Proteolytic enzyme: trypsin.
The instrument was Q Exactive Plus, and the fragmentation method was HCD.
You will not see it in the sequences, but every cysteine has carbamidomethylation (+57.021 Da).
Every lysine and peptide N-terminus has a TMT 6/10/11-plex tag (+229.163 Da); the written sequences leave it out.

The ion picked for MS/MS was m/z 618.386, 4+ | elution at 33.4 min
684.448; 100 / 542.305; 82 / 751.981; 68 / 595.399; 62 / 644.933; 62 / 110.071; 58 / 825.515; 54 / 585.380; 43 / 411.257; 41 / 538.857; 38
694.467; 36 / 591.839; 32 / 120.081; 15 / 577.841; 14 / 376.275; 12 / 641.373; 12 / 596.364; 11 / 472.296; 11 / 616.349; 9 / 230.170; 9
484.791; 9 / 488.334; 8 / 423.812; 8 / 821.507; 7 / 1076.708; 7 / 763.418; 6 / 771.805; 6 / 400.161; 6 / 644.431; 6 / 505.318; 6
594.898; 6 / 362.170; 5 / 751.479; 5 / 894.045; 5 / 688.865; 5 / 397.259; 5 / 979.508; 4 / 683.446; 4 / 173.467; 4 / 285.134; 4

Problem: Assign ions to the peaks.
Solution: 376.275 = y1; 423.812 = y3^2; 488.334 = y4^2; 1076.708 = y5; 538.857 = y5^2; 595.399 = y6^2; 644.933 = y7^2; 694.467 = y8^2; 751.981 = y9^2; 825.515 = y10^2; 894.045 = y11^2; 596.364 = y11^3; 472.296 = b2; 585.380 = b3; 684.448 = b4; 821.507 = b5; 411.257 = b5^2; 484.791 = b6^2; 542.305 = b7^2; 591.839 = b8^2; 641.373 = b9^2; 285.134 = int(HF); 362.170 = int(FDV); 400.161 = int(HFD); 110.071 = immonium H; 120.081 = immonium F; 230.170 = whole tag

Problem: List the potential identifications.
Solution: ELLVHFDVVITELKK
Confidence in the match: 99%

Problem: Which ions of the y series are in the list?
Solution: y1, y3, y4, y5, y6, y7, y8, y9, y10 and y11.

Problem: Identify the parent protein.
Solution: Squalene synthase (CTHT_0047830, G0SAU6, Chaetomium thermophilum), residues 124 to 138.

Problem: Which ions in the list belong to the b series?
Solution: b2, b3, b4, b5, b6, b7, b8 and b9.